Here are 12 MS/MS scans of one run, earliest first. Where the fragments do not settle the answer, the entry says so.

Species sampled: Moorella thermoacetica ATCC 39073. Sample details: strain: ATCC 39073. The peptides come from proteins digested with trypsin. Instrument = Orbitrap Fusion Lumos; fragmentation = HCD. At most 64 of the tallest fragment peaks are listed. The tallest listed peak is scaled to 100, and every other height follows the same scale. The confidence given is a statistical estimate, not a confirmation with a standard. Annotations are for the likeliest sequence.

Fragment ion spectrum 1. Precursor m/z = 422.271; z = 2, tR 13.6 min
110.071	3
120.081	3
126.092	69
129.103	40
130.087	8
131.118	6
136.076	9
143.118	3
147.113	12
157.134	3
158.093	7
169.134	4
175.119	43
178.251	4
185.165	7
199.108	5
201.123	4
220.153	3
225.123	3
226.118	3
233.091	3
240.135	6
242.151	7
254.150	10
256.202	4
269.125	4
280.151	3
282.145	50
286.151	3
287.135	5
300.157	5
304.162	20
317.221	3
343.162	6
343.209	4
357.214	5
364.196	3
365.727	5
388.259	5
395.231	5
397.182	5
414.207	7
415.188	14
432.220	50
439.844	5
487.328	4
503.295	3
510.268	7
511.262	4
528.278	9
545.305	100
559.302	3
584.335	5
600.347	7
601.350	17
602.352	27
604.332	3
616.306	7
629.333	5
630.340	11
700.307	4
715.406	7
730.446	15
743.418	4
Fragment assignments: 147.113 (y1+), 317.221 (y3+), 388.259 (y4+), 487.328 (y5+), 602.352 (y6+), 730.446 (y7+), 365.727 (y7++), 357.214 (b3+), 584.335 (b6+), 129.103 (y1-H2O+), 130.087 (y1-NH3+)
Likeliest peptide: IKDVAGIK
Posterior probability: 0.90
Alternatives: nothing close
Molecular formula: C38H70N10O11; Bonds covered: 7 of 7; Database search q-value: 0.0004

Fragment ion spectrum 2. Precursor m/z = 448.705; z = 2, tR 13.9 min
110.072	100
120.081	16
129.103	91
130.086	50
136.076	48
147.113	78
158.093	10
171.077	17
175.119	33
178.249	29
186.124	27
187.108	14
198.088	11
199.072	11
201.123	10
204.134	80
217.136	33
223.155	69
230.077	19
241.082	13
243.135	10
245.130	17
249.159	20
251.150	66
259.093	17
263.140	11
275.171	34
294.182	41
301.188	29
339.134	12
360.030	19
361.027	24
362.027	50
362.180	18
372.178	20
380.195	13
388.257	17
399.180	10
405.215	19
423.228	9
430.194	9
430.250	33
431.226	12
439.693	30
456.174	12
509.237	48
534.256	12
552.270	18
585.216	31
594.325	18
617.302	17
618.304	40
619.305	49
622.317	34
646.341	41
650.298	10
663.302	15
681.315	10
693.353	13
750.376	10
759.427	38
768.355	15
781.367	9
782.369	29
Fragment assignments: 147.113 (y1+), 294.182 (y2+), 423.228 (y3+), 552.270 (y4+), 681.315 (y5+), 768.355 (y6+), 129.103 (y1-H2O+), 130.086 (y1-NH3+), 405.215 (y3-H2O+), 534.256 (y4-H2O+), 663.302 (y5-H2O+), 198.088 (b2-H2O+), 199.072 (b2-NH3+), 456.174 (b4-H2O+), 585.216 (b5-H2O+), 439.693 (p-H2O++), 120.081 (F immonium)
Likeliest peptide: QSEEEFK
Posterior probability: 0.99
Alternatives: nothing close
Molecular formula: C38H57N9O16; Bonds covered: 6 of 6; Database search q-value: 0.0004
Another precursor seems to contribute: HLEELAGK [z=2] - 204.134 (y2+), 275.171 (y3+), 380.195 (b3+), 388.257 (y4+), 509.237 (b4+), 759.427 (y7+)

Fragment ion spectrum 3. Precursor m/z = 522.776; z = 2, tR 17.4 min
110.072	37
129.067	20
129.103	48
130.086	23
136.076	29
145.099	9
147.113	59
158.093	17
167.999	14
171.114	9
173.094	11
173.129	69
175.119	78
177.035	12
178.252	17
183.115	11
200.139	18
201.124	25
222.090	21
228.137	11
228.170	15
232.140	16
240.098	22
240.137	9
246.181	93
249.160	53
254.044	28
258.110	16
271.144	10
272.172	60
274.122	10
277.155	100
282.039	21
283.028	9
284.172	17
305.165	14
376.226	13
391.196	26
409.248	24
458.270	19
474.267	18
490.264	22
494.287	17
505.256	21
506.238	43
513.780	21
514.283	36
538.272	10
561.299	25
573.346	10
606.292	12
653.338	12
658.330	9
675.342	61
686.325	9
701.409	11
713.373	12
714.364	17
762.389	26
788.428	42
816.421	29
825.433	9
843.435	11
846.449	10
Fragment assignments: 175.119 (y1+), 232.140 (y2+), 474.267 (y4+), 573.346 (y5+), 158.093 (y1-NH3+)
Likeliest peptide: QSQQVLEGR
Posterior probability: 0.75
Alternatives: QQSQVLEGR (confidence 0.15)
The order of two neighbouring residues is in doubt.
Another precursor seems to contribute: EQINAVSER [z=2] - 258.110 (b2+), 391.196 (y3+), 490.264 (y4+), 561.299 (y5+), 675.342 (y6+), 788.428 (y7+)

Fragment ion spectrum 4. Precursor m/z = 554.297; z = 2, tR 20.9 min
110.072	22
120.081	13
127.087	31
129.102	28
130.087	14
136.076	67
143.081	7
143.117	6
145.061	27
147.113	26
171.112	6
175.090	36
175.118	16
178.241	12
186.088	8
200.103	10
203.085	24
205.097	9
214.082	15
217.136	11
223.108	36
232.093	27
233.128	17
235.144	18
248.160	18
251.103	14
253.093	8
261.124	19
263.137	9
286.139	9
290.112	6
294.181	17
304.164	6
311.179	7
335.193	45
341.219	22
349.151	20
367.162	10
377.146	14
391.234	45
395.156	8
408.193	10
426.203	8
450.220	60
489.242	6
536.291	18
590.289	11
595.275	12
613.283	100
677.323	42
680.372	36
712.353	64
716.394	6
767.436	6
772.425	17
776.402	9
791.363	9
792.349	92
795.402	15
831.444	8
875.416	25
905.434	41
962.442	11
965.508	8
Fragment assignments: 147.113 (y1+), 341.219 (y3+), 680.372 (y6+), 795.402 (y7+), 965.508 (y9+), 143.081 (b2+), 200.103 (b3+), 129.102 (y1-H2O+), 130.087 (y1-NH3+)
Likeliest peptide: AAGLDPQNPPK
Posterior probability: 0.90
Alternatives: nothing close
Molecular formula: C48H78N14O16; Bonds covered: 6 of 10; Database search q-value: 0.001

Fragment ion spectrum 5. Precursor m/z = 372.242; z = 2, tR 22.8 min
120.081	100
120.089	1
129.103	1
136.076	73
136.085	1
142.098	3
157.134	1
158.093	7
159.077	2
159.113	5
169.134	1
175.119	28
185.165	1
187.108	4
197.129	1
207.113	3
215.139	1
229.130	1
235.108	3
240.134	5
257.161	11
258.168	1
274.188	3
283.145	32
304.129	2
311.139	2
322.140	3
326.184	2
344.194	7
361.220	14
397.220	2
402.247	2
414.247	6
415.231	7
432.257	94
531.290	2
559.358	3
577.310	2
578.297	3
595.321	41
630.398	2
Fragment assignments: 175.119 (y1+), 559.358 (y5+), 630.398 (y6+), 158.093 (y1-NH3+), 229.130 (y2-NH3+), 157.134 (a2+)
Likeliest peptide: IATLVAR
Posterior probability: 0.45
Alternatives: LATLVAR (confidence 0.45)
I/L variants: identical fragment masses.

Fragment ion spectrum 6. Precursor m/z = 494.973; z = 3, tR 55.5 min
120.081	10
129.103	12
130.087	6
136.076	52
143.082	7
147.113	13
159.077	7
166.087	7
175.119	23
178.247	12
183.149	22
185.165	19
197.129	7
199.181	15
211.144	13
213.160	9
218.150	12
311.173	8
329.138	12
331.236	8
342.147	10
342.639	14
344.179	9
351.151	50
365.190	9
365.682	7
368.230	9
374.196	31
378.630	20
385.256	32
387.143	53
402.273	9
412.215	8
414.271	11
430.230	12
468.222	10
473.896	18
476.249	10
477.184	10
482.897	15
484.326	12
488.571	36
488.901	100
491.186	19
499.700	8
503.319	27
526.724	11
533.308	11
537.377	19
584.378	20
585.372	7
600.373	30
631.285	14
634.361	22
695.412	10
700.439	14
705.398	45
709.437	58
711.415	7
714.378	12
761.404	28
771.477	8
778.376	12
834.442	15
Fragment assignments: 147.113 (y1+), 414.271 (y4+), 584.378 (y6+), 537.377 (b5+), 700.439 (b6+), 771.477 (b7+), 129.103 (y1-H2O+), 130.087 (y1-NH3+), 695.412 (y7-NH3+), 211.144 (b4-NH3++), 136.076 (Y immonium)
Likeliest peptide: KPVIVYAQGLGPLK
Posterior probability: 0.90
Alternatives: nothing close
Molecular formula: C71H119N17O17; Bonds covered: 6 of 13; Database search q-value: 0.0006

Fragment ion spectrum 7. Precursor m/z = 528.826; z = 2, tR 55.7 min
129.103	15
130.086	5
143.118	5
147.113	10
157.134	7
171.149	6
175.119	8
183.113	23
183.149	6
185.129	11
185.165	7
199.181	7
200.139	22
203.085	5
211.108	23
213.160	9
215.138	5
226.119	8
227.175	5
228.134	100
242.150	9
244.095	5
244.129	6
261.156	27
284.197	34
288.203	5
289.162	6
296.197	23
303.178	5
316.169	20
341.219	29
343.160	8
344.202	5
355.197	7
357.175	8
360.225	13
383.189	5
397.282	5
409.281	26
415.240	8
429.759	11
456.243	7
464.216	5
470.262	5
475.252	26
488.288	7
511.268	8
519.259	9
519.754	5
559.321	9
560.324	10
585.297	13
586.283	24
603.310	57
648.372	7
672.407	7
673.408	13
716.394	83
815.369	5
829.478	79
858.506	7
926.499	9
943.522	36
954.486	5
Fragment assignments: 147.113 (y1+), 648.372 (y5+), 858.506 (y7+), 429.759 (y7++), 296.197 (b3+), 409.281 (b4+), 129.103 (y1-H2O+), 130.086 (y1-NH3+), 171.149 (a2+)
Likeliest peptide: VVPILQPYK
Posterior probability: 0.90
Alternatives: nothing close
Molecular formula: C52H85N11O12; Bonds covered: 4 of 8; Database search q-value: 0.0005
Another precursor seems to contribute: LNLLQDVNK [z=2] - 228.134 (b2+), 261.156 (y2+), 341.219 (b3+), 360.225 (y3+), 475.252 (y4+), 603.310 (y5+), 716.394 (y6+), 829.478 (y7+), 943.522 (y8+)

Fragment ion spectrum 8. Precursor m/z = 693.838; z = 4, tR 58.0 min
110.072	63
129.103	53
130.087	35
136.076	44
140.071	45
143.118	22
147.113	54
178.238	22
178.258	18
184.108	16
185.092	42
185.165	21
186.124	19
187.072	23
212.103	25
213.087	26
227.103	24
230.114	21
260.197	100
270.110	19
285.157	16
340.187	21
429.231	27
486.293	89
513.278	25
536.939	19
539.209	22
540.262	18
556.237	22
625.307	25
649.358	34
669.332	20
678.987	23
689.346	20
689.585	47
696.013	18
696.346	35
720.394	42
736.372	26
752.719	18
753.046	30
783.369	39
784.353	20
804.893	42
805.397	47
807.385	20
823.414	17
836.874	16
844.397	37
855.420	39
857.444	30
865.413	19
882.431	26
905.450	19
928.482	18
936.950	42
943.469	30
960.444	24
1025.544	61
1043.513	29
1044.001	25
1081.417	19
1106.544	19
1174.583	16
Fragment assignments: 147.113 (y1+), 260.197 (y2+), 486.293 (y4+), 649.358 (y5+), 720.394 (y6+), 857.444 (y7+), 429.231 (y7++), 928.482 (y8+), 1025.544 (y9+), 513.278 (y9++), 736.372 (y13++), 804.893 (y14++), 536.939 (y14+++), 855.420 (y15++), 936.950 (y16++), 1043.513 (y18++), 696.013 (y18+++), 752.719 (y20+++), 805.397 (y22+++), 230.114 (b2+), 129.103 (y1-H2O+), 130.087 (y1-NH3+), 212.103 (b2-H2O+), 213.087 (b2-NH3+), 556.237 (b6-H2O+), 669.332 (b7-H2O+), 783.369 (b8-H2O+), 784.353 (b8-NH3+), 882.431 (b9-H2O+), 865.413 (b16-H2O++), 689.346 (p-H2O++++), 689.585 (p-NH3++++), 187.072 (internal-EG), 227.103 (internal-PE), 285.157 (internal-GIN), 340.187 (internal-PEL), 110.072 (H immonium), 136.076 (Y immonium), 696.346 (y18+++ M+1)
Likeliest peptide: QTEGTGINVYTHGEM(+15.99)LPAHAYPELK
Posterior probability: 0.99
Alternatives: nothing close
Molecular formula: C122H186N32O40S; Bonds covered: 16 of 24; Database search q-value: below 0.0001

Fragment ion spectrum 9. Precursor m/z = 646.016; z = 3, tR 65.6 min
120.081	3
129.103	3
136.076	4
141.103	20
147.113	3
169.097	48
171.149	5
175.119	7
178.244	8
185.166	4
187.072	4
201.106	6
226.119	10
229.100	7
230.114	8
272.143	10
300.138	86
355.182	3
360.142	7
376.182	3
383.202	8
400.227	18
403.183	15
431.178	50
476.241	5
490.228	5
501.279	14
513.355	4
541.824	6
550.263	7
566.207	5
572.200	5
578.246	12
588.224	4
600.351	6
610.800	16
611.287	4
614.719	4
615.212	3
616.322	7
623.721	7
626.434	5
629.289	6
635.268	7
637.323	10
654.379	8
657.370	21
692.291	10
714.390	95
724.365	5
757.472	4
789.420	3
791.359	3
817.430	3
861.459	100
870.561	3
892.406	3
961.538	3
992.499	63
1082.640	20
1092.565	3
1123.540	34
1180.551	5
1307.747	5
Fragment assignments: 175.119 (y1+), 513.355 (y4+), 626.434 (y5+), 757.472 (y6+), 870.561 (y7+), 1082.640 (y9+), 541.824 (y9++), 1307.747 (y11+), 654.379 (y11++), 629.289 (b6+)
Likeliest peptide: LGQNSEPQPDLMLLKPR
Posterior probability: 0.90
Alternatives: nothing close
Molecular formula: C84H142N24O26S; Bonds covered: 7 of 16; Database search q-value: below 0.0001

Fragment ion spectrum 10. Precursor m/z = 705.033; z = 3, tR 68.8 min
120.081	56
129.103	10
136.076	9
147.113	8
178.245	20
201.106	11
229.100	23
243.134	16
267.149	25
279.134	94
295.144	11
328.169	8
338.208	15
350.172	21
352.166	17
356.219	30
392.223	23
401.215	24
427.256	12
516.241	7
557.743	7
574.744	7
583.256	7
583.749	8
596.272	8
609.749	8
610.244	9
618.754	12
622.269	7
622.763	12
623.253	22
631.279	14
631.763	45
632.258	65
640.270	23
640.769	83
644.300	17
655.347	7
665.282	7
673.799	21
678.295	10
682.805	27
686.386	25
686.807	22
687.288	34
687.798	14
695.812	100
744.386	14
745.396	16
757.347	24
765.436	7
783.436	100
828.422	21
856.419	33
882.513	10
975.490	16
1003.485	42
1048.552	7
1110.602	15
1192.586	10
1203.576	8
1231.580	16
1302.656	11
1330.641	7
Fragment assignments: 147.113 (y1+), 686.386 (y7+), 783.436 (y8+), 392.223 (y8++), 882.513 (y9+), 1110.602 (y11+), 757.347 (b6+), 856.419 (b7+), 1003.485 (b8+), 1231.580 (b10+), 1330.641 (b11+), 129.103 (y1-H2O+), 828.422 (a7+), 975.490 (a8+), 1302.656 (a11+), 328.169 (internal-PMV), 120.081 (F immonium)
Likeliest peptide: IDREENVFPMVPPGGTLNK
Posterior probability: 0.90
Alternatives: nothing close
Molecular formula: C93H149N25O29S; Bonds covered: 7 of 18; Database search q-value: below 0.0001

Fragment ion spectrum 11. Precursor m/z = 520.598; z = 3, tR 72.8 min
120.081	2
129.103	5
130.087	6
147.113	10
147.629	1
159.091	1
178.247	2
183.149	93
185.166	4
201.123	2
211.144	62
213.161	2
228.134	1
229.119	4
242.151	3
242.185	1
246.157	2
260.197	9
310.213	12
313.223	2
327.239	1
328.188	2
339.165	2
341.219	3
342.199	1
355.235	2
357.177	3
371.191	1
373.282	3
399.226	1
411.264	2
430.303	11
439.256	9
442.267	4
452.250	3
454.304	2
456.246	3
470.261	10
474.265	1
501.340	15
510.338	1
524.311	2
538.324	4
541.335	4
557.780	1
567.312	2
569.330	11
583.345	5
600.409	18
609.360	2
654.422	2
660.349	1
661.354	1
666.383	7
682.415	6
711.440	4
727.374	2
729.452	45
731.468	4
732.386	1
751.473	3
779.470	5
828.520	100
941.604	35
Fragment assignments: 147.113 (y1+), 557.780 (y9++), 129.103 (y1-H2O+), 130.087 (y1-NH3+), 120.081 (F immonium), 159.091 (W immonium)
Likeliest peptide: GGAFLTGWMLHNQK
Posterior probability: 0.60
Alternatives: nothing close

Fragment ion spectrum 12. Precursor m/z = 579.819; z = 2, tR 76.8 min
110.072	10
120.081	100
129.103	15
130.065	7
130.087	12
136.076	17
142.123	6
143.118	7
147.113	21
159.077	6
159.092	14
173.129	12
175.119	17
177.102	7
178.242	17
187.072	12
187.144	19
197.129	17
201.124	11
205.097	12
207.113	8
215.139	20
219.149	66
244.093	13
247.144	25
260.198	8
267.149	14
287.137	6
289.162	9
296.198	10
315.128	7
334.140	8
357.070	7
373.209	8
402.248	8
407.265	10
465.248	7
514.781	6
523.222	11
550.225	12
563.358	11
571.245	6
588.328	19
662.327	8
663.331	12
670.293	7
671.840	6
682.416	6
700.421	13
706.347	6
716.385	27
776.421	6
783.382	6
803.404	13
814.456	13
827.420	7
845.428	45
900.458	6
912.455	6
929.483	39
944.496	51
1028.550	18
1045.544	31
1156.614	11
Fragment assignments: 175.119 (y1+), 289.162 (y2+), 402.248 (y3+), 588.328 (y4+), 716.385 (y5+), 845.428 (y6+), 944.496 (y7+), 1045.544 (y8+), 215.139 (b2+), 827.420 (y6-H2O+), 197.129 (b2-H2O+), 296.198 (b3-H2O+), 187.144 (a2+), 159.092 (W immonium)
Likeliest peptide: ITVEQWLNR
Posterior probability: 0.99
Alternatives: nothing close
Molecular formula: C52H83N15O15; Bonds covered: 8 of 8; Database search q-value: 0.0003